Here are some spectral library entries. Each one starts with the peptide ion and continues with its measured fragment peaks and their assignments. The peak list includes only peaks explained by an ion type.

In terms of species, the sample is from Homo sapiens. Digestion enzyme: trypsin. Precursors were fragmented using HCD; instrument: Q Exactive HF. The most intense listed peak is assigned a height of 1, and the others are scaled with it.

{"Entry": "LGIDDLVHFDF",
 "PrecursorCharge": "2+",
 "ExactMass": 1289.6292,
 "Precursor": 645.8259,
 "peak_list": [[120.081,1.00,"F immonium"],[110.072,0.56,"H immonium"],[565.239,0.52,"y4"],[1007.448,0.29,"y8"],[171.113,0.28,"b2"],[143.118,0.25,"a2"],[1177.556,0.24,"y10"],[580.274,0.19,"y10-H2O^2+"],[166.086,0.19,"y1"],[400.163,0.12,"internal HFD"],[664.314,0.12,"y5"],[344.146,0.11,"internal IDD"],[892.418,0.10,"y7"],[286.142,0.08,"internal GID"],[777.398,0.07,"y6"],[263.104,0.07,"y2-H2O"],[399.227,0.07,"b4"],[1010.524,0.07,"b9"]]}
Posterior probability: 99%